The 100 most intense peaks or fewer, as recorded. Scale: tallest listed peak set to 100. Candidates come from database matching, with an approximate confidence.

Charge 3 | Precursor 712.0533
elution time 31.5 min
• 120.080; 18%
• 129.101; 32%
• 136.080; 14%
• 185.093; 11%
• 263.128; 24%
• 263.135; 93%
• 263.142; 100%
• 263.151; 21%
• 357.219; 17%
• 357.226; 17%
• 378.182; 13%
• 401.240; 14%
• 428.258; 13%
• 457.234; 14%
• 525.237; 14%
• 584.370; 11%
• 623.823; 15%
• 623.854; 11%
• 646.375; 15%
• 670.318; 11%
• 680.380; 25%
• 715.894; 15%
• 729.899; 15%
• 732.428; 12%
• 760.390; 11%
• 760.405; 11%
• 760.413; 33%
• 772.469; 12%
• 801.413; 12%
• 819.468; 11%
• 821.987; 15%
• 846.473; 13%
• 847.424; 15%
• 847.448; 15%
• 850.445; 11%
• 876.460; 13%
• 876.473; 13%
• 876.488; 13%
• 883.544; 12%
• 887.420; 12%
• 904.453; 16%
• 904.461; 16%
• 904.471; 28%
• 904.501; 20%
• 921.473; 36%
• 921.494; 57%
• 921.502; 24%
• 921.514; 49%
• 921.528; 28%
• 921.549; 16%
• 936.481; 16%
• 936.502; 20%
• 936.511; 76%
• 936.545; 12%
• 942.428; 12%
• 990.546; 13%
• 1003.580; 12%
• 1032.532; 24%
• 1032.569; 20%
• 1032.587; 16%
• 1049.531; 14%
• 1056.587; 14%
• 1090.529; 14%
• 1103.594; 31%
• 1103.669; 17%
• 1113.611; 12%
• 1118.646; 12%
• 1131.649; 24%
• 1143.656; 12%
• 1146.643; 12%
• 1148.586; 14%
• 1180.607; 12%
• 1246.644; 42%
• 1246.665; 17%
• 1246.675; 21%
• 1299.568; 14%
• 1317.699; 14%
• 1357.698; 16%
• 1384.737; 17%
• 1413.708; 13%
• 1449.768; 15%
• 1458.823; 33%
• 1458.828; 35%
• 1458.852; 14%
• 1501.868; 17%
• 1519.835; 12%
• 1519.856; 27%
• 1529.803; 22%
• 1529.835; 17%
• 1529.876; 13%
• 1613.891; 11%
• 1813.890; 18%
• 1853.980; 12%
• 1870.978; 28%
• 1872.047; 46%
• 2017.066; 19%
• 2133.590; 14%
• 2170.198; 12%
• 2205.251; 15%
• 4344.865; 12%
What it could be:
#1 VTRAAFNSGKVDIVAINDPF - very high
Chemical formula: C96H152N26O29
Mass error: +7.6 ppm
Share of listed intensity explained: 31%
Bond coverage: 15 of 19
Protein's organism: Homo sapiens
Precursor neutral mass: 2133.138 Da
Residues whose order the peaks leave open: V1-R3, A5-F6, P19-F20
Peak identities: y2 at 263.142; b18 at 1872.047; b12 at 1246.644; b7 at 760.413; b14 at 1458.823; b13++ at 680.380; b11 at 1131.649; b10 at 1032.569; b18++ at 936.502; y19-H2O at 2017.066; F immonium at 120.080; b15 at 1529.835; b3 at 357.226; a15 at 1501.868; y13-NH3 at 1357.698; b9 at 904.461; b8 at 847.448; b16++ at 821.987; b6 at 646.375; b14++ at 729.899; b12++ at 623.823; b4 at 428.258; y3 at 378.182; a9 at 876.473; b11-H2O at 1113.611; b18-H2O at 1853.980; a7 at 732.428; b9-NH3 at 887.420

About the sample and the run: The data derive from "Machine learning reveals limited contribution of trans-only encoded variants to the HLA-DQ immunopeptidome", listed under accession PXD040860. Biological source: Homo sapiens. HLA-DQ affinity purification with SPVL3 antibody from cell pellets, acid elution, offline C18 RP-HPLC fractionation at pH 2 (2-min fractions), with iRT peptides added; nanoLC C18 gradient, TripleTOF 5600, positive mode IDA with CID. Recorded for this sample: run type: fraction series; strain: IHW09043; material: HLA-homozygous B lymphoblastoid cells; medium: RPMI with 15% fetal bovine serum and sodium pyruvate; extract: HLA-DQ-bound peptides (SPVL3 antibody affinity eluate); fraction: RP-HPLC fraction 24. Undigested sample; no protease applied. The mass spectrometer was TripleTOF 5600.